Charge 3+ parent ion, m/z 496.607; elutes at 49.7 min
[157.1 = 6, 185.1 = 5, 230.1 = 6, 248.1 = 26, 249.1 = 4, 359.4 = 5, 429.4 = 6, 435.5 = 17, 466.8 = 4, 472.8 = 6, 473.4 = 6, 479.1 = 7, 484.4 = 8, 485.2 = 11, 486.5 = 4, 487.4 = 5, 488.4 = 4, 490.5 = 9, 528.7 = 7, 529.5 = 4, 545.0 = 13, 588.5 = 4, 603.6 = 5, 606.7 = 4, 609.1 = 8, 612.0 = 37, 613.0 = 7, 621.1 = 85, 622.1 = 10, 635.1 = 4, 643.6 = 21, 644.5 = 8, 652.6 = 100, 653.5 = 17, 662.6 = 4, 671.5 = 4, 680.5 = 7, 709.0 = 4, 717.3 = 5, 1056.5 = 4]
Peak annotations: y2 +TK (248.1) | y6 (717.3) | y10++ (545.0) | y11++ +K (609.1) | y12++ +S (652.6) | y13++ +L (709.0) | b2 +AL (185.1) | b12++ (621.1) | b13++ +T (671.5) | y2-H2O (230.1) | y4-H2O (487.4) | y12-H2O++ (643.6) | b12-H2O++ (612.0) | a2 (157.1)
Match: ALSKLNSGPDKETK 99%
Modified residues: none
Formula: C63H110N18O23
Cleavages seen: 7 of 13
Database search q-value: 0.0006
Organism: Pisum sativum

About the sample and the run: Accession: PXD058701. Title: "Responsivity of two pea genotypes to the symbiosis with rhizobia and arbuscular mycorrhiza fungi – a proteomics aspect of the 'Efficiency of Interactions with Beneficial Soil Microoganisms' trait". Origin (species): Lathyrus oleraceus. The study compares root proteome responses of a highly symbiotically responsive pea genotype (k-8274) and a low-responsive genotype (k-3358) grown in non-sterile soil. Plants were left uninoculated, given mineral nitrogen, inoculated with rhizobia, or co-inoculated with rhizobia and arbuscular mycorrhizal fungi, and roots were harvested after four weeks. This deposit holds only a subset of runs (control and rhizobia plus AMF). Recorded for this sample: strain: k-3358 (low responsive); material: root; treatment: Rhizobium leguminosarum bv. viciae RCAM 1026 + arbuscular mycorrhizal fungi; time: 4 weeks growth; medium: non-sterile soil. The peptides come from proteins digested with trypsin. The spectra come from LTQ Orbitrap, and fragmentation was by CID. Fragment m/z values are accurate only to about 0.5.